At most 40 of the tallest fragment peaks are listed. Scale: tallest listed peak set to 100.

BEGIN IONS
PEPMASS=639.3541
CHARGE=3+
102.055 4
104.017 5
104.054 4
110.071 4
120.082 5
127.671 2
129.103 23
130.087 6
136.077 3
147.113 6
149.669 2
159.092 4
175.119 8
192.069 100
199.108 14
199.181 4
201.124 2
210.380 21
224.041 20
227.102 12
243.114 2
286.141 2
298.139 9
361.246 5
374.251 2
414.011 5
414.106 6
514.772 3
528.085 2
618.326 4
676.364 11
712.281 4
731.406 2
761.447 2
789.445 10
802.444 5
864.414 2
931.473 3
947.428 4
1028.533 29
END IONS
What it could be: {"KVYGVEIVPEAIEDAKR": 0.99}
PTMs: none
Chemical formula: C86H142N22O27
Calculated mass: 1915.0415 Da
Mass error: -0.5 ppm
Intensity explained: 27%
Cleavages seen: 9 of 16
What each peak is: 175.119 y1 +R; 374.251 y3 +AK; 618.326 y5 +ED; 731.406 y6 +I; 802.444 y7 +A; 931.473 y8 +E; 1028.533 y9 +P; 514.772 y9(2+); 676.364 b6; 789.445 b7 +I; 286.141 int. GVE; 298.139 int. PEA; 102.055 immonium E; 136.077 immonium Y

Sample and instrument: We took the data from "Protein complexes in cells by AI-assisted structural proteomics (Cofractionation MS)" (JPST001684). Sample: Bacillus subtilis subsp. subtilis str. 168. Conditions of this sample: strain: 168. The digest was prepared with trypsin. Note that the instrument was Q Exactive.